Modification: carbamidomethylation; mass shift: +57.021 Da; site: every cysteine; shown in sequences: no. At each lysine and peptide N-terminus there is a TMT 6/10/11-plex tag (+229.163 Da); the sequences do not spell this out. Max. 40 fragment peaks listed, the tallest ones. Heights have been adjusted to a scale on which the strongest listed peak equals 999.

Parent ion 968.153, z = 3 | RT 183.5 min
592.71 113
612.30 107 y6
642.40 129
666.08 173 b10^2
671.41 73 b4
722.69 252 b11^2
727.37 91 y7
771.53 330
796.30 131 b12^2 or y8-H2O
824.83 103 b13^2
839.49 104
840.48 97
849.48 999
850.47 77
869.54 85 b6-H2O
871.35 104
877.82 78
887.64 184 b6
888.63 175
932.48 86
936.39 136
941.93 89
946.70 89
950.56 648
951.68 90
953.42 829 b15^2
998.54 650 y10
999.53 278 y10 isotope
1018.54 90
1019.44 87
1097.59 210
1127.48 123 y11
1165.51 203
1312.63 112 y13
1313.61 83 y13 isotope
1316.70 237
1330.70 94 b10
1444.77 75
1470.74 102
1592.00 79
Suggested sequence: QISISEPQAFLFGQEPSSDPDGAPR
Posterior probability: 90%
PTMs: only the fixed ones
Monoisotopic mass: 2901.4348 Da
Bond coverage: 10 of 24
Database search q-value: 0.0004
Protein: Ras-related protein Rab-44 (RAB44, Q7Z6P3)
Location: 409-433
Taxon: Homo sapiens
Precursor neutral mass: 2901.437 Da
Order not shown by the fragments: Q1-I4, S5-E6, P7-F10, P16-S18, P20-R25

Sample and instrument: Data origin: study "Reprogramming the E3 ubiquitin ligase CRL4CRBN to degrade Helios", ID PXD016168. The biological material was derived from Homo sapiens. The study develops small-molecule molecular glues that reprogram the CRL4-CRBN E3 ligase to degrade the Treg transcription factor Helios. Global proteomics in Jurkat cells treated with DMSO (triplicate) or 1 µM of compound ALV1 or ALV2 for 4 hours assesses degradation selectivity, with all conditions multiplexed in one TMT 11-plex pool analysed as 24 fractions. Sample details: run type: fraction series; strain: Jurkat; material: cells; health: T-cell acute lymphoblastic leukemia cell line; time: 4 hours; tmt channels: vehicle (DMSO) x3, ALV1 1 µM, ALV2 1 µM; fraction: 10. The proteins had been digested by trypsin. MS2 spectra: CID, acquired on Orbitrap Fusion Lumos. Fragments were measured at unit resolution, so match them within 0.5 m/z.